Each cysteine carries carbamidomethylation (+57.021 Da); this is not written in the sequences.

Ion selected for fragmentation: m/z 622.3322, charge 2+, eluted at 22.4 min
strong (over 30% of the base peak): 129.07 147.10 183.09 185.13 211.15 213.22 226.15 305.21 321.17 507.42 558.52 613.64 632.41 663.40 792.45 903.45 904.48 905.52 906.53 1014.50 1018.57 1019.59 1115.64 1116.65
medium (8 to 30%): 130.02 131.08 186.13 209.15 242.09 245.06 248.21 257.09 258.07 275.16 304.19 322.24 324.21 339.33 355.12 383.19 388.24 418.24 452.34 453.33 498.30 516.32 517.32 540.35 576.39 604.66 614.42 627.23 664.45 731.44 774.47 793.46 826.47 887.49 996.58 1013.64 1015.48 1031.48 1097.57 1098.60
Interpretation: VLQGDVDEIQK [99%]
Monoisotopic mass: 1242.6456 Da; Mass error: +3.4 ppm; Explained intensity: 36%; Backbone bonds with an ion: 8 of 10; Precursor neutral mass: 1242.650 Da
Peaks accounted for: 129.07 -> y1-H2O; 147.10 -> y1; 185.13 -> a2; 213.22 -> b2; 257.09 -> y2-H2O; 258.07 -> y2-NH3; 275.16 -> y2; 324.21 -> b3-NH3; 388.24 -> y3; 452.34 -> y8(2+); 516.32 -> y9(2+); 517.32 -> y4; 613.64 -> p-H2O(2+); 632.41 -> y5; 731.44 -> y6; 903.45 -> y8; 904.48 -> y8 13C; 1031.48 -> y9; 1097.57 -> b10; 1098.60 -> b10 13C

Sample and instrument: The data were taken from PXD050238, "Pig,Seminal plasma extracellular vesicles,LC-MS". Organism: Sus scrofa domesticus. Recorded for this sample: strain: Yorkshire; material: seminal plasma extracellular vesicles; extract: ultracentrifugation-isolated vesicles, urea lysis, FASP trypsin digest. Protease for the digest: trypsin. Acquisition details: instrument Orbitrap Fusion, fragmentation HCD. Fragment m/z values are accurate only to about 0.5.